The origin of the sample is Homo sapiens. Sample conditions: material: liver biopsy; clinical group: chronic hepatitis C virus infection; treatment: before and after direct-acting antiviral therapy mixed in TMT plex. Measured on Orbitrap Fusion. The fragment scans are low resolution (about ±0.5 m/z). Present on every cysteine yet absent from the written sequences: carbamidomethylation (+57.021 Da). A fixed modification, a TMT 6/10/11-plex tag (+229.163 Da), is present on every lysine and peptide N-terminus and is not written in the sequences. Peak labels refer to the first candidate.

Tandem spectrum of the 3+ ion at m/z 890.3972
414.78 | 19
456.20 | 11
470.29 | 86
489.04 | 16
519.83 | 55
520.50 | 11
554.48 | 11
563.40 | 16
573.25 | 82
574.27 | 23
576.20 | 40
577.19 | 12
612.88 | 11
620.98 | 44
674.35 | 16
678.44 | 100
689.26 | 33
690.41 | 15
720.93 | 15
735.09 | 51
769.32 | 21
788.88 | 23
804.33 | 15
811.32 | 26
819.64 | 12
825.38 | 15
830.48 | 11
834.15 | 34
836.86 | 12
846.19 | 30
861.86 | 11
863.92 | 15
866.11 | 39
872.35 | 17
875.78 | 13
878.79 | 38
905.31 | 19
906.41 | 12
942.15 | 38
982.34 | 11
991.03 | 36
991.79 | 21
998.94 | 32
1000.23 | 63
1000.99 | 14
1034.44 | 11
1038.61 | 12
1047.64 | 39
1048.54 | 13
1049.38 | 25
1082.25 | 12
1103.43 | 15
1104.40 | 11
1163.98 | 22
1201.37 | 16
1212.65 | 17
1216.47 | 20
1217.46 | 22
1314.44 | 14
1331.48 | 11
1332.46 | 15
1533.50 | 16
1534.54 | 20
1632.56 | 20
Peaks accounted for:
* 489.04 = y4
* 576.20 = y5
* 689.26 = y6
* 804.33 = y7
* 905.31 = y8
* 1034.44 = y9
* 1201.37 = y10
* 1314.44 = y11
* 866.11 = y15(2+)
* 1049.38 = y18(2+)
* 573.25 = b3
* 674.35 = b4
* 811.32 = b5
* 470.29 = b6(2+)
* 519.83 = b7(2+)
* 563.40 = b8(2+)
* 620.98 = b9(2+)
* 678.44 = b10(2+)
* 735.09 = b11(2+)
* 991.03 = b15(2+)
* 1047.64 = b16(2+)
* 1212.65 = b19(2+)
* 1103.43 = y10-H3PO4
* 1216.47 = y11-H3PO4
* 1331.48 = y12-H3PO4
* 1533.50 = y14-H3PO4
* 1000.23 = y18-H3PO4(2+)
* 769.32 = b12-H3PO4(2+)
* 834.15 = b13-H3PO4(2+)
* 942.15 = b15-H3PO4(2+)
* 1038.61 = b7 or b16-H2O(2+)
* 574.27 = b3 isotope
* 577.19 = y5 isotope
* 690.41 = y6 isotope
* 906.41 = y8 isotope
* 1104.40 = y10-H3PO4 isotope
Potential peptides:
#1 DLDTHQVSDDLS[Phospho]ETDISNEAR (confidence 98%)
PTMs: phosphorylation on S12
Calculated mass: 2668.1704 Da
Precursor error: -0.2 ppm
Intensity explained: 70%
Protein: Rab effector MyRIP (MYRIP, Q8NFW9)
Protein's organism: Homo sapiens
Residues the ladder does not order: D1-D3, N18-E19, A20-R21